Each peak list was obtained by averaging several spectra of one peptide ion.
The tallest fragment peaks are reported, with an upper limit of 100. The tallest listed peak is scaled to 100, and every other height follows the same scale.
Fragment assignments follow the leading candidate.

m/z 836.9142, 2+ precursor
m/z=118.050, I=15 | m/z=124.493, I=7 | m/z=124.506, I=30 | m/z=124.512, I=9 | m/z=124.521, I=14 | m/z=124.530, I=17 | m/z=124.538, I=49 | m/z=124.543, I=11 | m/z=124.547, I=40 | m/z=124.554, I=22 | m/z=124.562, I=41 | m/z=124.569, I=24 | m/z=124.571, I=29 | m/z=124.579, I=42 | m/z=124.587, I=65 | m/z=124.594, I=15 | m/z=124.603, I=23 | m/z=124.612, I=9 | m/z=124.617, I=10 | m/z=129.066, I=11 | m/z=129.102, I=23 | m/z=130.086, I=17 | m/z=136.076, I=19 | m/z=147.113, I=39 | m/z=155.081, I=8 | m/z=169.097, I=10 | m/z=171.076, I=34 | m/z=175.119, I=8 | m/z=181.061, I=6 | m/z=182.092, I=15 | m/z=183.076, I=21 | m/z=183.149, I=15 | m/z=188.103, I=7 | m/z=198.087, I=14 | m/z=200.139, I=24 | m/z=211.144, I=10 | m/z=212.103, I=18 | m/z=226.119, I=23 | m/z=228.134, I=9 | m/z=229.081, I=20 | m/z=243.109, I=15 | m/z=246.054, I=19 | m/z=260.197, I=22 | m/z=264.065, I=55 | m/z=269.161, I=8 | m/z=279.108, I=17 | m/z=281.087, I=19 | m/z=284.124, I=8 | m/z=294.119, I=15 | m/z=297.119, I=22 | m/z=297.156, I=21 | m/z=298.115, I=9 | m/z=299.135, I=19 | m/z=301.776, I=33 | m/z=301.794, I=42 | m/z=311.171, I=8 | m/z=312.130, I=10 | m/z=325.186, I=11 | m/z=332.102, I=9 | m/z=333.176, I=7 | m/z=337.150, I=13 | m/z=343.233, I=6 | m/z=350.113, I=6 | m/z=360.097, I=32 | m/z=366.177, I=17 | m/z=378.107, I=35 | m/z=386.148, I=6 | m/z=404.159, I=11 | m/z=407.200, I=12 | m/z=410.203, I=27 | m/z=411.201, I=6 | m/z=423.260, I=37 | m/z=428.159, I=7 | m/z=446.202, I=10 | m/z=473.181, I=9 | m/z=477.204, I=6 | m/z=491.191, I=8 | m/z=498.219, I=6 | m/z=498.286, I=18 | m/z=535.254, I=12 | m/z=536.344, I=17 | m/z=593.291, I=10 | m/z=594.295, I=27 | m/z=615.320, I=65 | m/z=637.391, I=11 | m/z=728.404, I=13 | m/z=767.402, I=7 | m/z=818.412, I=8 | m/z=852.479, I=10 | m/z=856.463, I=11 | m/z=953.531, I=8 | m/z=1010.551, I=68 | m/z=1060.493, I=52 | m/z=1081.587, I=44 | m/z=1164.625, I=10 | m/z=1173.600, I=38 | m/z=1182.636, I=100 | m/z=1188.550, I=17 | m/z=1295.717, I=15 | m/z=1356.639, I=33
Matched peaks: 129.10 -> y1-H2O, 130.09 -> y1-NH3, 136.08 -> imm Y, 147.11 -> y1, 246.05 -> b2-H2O, 260.20 -> y2, 264.07 -> b2, 350.11 -> a3, 360.10 -> b3-H2O, 378.11 -> b3, 423.26 -> y3, 473.18 -> b4-H2O, 491.19 -> b4, 536.34 -> y4, 637.39 -> y5, 852.48 -> y7, 953.53 -> y8, 1010.55 -> y9, 1081.59 -> y10, 1164.63 -> y11-H2O, 1182.64 -> y11, 1295.72 -> y12
Proposed sequence: C[Dioxidation]QNITAGTNTTLYLK
Chance of being right: 99%
Other candidates: none close
Modified residues: dioxidation on C1
Formula: C70H117N19O26S
Calculated mass: 1671.8138 Da
Matched intensity: 30%
Protein: Tryptophan synthase beta chain (trpB, P0A879)
Position in protein: 62-76
Order taken from the database: C1-Q2, N9-T10

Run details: Biological source: Escherichia coli. Method used for fragmentation: HCD.